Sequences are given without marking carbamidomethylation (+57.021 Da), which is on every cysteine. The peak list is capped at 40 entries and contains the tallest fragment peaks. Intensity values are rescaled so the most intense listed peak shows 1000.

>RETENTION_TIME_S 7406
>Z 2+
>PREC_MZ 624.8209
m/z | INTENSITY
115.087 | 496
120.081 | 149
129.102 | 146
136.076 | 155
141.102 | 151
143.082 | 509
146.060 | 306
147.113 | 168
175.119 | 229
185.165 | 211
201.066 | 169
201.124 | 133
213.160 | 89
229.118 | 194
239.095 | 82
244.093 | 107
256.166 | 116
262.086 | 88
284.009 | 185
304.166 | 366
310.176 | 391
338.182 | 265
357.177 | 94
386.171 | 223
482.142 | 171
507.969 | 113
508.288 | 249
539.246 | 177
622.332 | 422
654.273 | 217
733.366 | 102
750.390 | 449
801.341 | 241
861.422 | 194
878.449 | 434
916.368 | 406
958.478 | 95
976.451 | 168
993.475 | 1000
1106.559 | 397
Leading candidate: (+43.01)-VIDQQNGLYR 0.99
Formula: C53H85N17O18
Theoretical neutral mass: 1247.6258 Da
Explained intensity: 58%
Protein match: Replication protein A 70 kDa DNA-binding subunit (RPA1, P27694)
Residues: 490-499
Taxon: Homo sapiens
Matched peaks: 115.087 = a1 | 136.076 = imm Y | 143.082 = b1 | 175.119 = y1 | 201.124 = int. ID-28 | 229.118 = int. ID | 244.093 = int. DQ | 256.166 = b2 | 338.182 = y2 | 357.177 = int. IDQ | 508.288 = y4 | 622.332 = y5 | 733.366 = y6-17 | 750.390 = y6 | 861.422 = y7-17 | 878.449 = y7 | 976.451 = y8-17 | 993.475 = y8 | 1106.559 = y9

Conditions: Taxonomy: Homo sapiens. Recorded for this sample: strain: HEK293T; material: cells; method: Q Exactive, data-dependent MS/MS. The digesting enzyme was trypsin. Ion dissociation was performed by HCD.